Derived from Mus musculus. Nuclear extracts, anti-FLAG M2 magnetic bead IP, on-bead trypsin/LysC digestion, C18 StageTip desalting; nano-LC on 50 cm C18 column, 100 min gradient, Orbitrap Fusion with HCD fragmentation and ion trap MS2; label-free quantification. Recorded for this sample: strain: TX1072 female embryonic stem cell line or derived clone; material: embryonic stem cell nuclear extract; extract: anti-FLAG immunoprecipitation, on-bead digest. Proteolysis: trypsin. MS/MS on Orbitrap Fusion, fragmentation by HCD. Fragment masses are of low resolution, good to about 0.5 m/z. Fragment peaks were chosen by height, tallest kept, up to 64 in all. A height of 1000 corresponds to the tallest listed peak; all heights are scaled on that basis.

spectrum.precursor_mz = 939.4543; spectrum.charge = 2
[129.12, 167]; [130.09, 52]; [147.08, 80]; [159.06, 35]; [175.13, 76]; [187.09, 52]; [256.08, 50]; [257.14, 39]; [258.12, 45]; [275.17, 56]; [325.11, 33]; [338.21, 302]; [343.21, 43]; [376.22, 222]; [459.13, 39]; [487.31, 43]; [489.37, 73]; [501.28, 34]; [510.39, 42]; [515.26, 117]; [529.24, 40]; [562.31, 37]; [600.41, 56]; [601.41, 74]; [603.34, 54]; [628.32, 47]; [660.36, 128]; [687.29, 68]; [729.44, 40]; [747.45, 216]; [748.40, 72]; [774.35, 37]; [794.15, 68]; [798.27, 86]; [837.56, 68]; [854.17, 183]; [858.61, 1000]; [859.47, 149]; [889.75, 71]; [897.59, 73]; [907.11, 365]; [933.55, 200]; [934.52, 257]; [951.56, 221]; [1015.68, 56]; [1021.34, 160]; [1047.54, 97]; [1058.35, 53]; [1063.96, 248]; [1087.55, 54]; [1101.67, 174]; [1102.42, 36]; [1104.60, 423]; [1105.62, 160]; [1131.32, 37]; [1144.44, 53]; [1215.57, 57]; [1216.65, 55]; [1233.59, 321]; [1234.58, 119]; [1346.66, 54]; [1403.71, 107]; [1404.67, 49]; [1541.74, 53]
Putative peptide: VSSSNGLEGNWSGNITQK
P(correct): 99%
Alternatives: none
Precursor error: +1.3 ppm; Share of listed intensity explained: 41%; Protein: Protein Jade-3 (Jade3, Q6IE82); Residues: 663-680; Taxon: Mus musculus
Interpreted peaks: y1-H2O (129.12); y1 (147.08); b2 (187.09); b3-H2O (256.08); y2-NH3 (258.12); y2 (275.17); b4-H2O (343.21); y3 (376.22); y4 (489.37); b6-NH3 (515.26); y5 (603.34); b7-NH3 (628.32); y6 (660.36); y7-H2O (729.44); y7 (747.45); y7 isotope (748.40); b8 (774.35); y8 (933.55); y9 (1047.54); y10-NH3 (1087.55); y10 (1104.60); y10 isotope (1105.62); y11-H2O (1215.57); y11 (1233.59); y11 isotope (1234.58); y12 (1346.66); y13 (1403.71); y13 isotope (1404.67)